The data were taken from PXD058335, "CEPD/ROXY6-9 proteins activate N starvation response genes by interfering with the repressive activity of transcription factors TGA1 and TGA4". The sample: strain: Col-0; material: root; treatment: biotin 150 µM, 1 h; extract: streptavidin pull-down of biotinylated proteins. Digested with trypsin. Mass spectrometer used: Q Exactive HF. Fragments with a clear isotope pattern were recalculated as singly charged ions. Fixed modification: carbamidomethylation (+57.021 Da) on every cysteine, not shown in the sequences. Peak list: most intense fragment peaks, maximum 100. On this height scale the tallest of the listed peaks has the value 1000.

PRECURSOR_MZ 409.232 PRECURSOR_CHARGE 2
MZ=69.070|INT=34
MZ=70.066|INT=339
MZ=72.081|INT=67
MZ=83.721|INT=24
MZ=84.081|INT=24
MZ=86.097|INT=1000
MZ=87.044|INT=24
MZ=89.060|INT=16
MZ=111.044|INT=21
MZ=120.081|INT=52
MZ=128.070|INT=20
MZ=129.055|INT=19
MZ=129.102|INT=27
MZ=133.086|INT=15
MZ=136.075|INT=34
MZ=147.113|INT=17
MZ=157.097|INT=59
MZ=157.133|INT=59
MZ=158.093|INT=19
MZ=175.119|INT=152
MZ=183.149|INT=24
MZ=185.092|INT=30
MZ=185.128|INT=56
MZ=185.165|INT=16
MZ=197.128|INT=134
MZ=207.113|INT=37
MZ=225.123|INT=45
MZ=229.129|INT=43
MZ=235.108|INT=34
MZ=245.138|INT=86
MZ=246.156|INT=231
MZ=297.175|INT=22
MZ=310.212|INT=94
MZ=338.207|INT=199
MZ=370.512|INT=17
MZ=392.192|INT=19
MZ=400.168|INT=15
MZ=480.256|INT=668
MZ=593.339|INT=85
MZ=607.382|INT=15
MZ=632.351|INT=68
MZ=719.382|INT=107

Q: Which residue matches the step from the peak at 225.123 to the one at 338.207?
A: Delta = 113.084; match: leucine or isoleucine (L/I) (residue mass 113.084).

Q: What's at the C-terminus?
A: Arginine [R].

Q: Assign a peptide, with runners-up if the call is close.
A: [-17.0265]-QLIAYAR, 95%

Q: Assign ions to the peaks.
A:
86.097,L/I immonium
136.075,Y immonium
157.133,int. IA-CO
158.093,y1-NH3
175.119,y1
185.128,int. IA
197.128,a2
207.113,b2-H2O
225.123,b2
229.129,y2-NH3
235.108,int. AY
246.156,y2
297.175,y5++
310.212,a3
338.207,b3
392.192,y3-NH3
480.256,y4
593.339,y5

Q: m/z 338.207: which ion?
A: The m/z 338.207 peak is b3, meaning the first 3 residues (QLI), charge 1+.

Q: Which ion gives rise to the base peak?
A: The peak at m/z 86.097 belongs to L/I immonium, i.e. the immonium ion of leucine or isoleucine.

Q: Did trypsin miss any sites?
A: No, none.